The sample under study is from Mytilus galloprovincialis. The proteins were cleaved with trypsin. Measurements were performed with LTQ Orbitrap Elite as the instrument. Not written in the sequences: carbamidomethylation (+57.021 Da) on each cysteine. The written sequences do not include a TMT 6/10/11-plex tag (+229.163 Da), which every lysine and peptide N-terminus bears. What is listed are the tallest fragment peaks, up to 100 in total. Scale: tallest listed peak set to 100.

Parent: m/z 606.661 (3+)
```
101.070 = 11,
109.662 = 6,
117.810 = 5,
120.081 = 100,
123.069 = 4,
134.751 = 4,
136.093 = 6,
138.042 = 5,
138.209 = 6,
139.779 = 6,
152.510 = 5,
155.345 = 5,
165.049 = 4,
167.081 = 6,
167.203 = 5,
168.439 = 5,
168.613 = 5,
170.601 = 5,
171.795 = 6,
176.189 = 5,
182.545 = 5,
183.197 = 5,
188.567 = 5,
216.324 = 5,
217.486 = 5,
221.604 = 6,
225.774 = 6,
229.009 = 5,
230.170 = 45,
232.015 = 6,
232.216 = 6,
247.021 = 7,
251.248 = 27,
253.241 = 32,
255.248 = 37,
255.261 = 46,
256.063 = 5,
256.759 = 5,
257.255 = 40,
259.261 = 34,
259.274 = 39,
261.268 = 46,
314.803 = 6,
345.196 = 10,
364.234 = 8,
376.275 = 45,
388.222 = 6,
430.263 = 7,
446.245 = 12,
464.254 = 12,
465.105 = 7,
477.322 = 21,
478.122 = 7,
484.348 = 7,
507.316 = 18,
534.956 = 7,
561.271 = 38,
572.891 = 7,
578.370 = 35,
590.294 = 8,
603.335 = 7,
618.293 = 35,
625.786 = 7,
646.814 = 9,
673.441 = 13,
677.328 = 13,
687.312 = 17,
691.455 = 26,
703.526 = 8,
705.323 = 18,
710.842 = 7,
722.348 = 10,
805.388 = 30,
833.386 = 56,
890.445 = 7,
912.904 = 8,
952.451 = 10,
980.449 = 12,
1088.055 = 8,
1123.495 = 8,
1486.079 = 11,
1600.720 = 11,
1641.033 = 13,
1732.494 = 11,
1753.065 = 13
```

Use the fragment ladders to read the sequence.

The precursor m/z of 606.661 at charge 3+ translates to a neutral mass of 1816.961 Da.

y ions in order from the C-terminus, measured from water plus a proton (19.018):
y1 376.275: +357.257 = K(+229.16)
y2 477.322: +101.047 = T
y3 578.370: +101.048 = T
y4 691.455: +113.085 = L/I
Delta (MH+ - last y): 1126.51 = a gap that this step does not resolve

Stepping through the b ions from the N-terminus, beginning from a proton (1.007):
b1 345.196: +344.189 = D with the terminal +229.16
b2 446.245: +101.049 = T
b3 561.271: +115.026 = a mass that would fit D
b4 618.293: +57.022 = G
b5 705.323: +87.030 = S
b6 833.386: +128.063 = Q
b7 980.449: +147.063 = F

The complement of y 691.455 lies 147.07 from b 980.449: F

From these steps alone: DT[115.026]GSQFFLTTK. I and L are not distinguished.

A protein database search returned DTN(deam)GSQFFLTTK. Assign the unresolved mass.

N(deam) weighs 115.027, for the gap of 115.026.
The whole peptide comes to 1816.961 Da, against 1816.961 measured.

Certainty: 98%
Assigned peaks: imm(Q) at 101.070; imm(F) at 120.081; intact tag at 230.170; b1+ at 345.196; y1+ at 376.275; b2+ at 446.245; y2+ at 477.322; b3+ at 561.271; y3+ at 578.370; a4+ at 590.294; b4+ at 618.293; y4-H2O+ at 673.441; a5+ at 677.328; b5-H2O+ at 687.312; y4+ at 691.455; b5+ at 705.323; a6+ at 805.388; b6+ at 833.386; a7+ at 952.451; b7+ at 980.449